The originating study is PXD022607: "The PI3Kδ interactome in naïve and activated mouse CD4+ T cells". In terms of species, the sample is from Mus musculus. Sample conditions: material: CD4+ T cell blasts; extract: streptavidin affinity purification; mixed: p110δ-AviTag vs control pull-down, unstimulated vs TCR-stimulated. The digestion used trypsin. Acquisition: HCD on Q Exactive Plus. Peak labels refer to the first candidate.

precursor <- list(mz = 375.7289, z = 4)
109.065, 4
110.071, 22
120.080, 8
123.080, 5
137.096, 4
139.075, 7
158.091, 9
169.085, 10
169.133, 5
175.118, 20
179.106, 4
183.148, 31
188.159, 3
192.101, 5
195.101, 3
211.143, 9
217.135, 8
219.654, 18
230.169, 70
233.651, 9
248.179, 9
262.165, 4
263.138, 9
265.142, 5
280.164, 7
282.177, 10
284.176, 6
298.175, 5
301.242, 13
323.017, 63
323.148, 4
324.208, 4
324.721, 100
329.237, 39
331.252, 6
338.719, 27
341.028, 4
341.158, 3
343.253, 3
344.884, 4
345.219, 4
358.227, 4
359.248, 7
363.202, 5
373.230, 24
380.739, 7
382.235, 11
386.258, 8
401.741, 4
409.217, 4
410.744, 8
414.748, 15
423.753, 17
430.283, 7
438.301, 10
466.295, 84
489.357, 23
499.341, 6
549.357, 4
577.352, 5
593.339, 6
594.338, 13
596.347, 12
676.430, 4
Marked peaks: y2 +IK[TMT6plex] (489.357), b1 +[TMT6plex]-V (329.237), b2 +H (466.295), b2++ (233.651), b3++ +P (282.177), b4 +I (676.430), b4++ (338.719), b5++ +S (382.235), y1-NH3 (359.248), b5-H2O++ (373.230), b6-H2O++ (423.753), a1 (301.242), a2 (438.301), internal PIS-H2O (280.164), internal PIS (298.175), H immonium (110.071), whole tag (230.169)
Hits:
- [TMT6plex]-VHPISTM[Oxidation]IK[TMT6plex] - 95%
Modified residues: a TMT 6/10/11-plex tag on the N-terminus, oxidation on M7 and a TMT 6/10/11-plex tag on K9; Molecular formula: C62[13C]8H120N14[15N]2O17S; Calculated monoisotopic mass: 1498.8947 Da; Precursor error: -5.5 ppm; Backbone bonds with an ion: 6 of 8; Precursor neutral mass: 1498.886 Da; Order not fixed by the main ion series: T6-M7, I8-K9